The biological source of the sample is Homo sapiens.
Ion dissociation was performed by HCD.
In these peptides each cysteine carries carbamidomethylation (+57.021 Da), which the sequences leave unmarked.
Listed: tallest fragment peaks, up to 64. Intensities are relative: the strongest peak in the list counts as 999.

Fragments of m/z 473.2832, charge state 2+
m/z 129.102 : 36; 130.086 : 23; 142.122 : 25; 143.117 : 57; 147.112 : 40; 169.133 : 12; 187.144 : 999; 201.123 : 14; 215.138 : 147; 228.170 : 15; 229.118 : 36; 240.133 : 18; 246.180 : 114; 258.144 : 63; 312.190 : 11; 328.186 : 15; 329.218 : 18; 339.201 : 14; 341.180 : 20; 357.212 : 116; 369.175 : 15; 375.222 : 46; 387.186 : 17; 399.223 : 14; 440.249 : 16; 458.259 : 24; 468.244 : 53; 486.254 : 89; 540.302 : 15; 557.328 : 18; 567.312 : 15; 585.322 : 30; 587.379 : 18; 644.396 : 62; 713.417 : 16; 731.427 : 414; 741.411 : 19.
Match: TLSGLVEVK
Reliability: 98%
Formula: C42H76N10O14 | Precursor mass error: -2.5 ppm | Explained intensity: 83% | Cleavages seen: 6 of 8 | Protein match: Anamorsin (CIAPIN1, Q6FI81) | Location: 120-128 | Protein's organism: Homo sapiens | Measured neutral mass: 944.552 Da | Order taken from the database: T1-L2, L5-V6
Identified fragments:
- 129.10: y1-H2O
- 130.09: y1-NH3
- 147.11: y1
- 187.14: a2
- 201.12: LS internal
- 215.14: b2
- 228.17: y2-H2O
- 229.12: VE internal
- 240.13: LSG-H2O internal
- 246.18: y2
- 258.14: LSG internal
- 328.19: VEV internal
- 341.18: b4-H2O
- 357.21: y3-H2O
- 375.22: y3
- 399.22: GLVE internal
- 587.38: y5
- 644.40: y6
- 713.42: y7-H2O
- 731.43: y7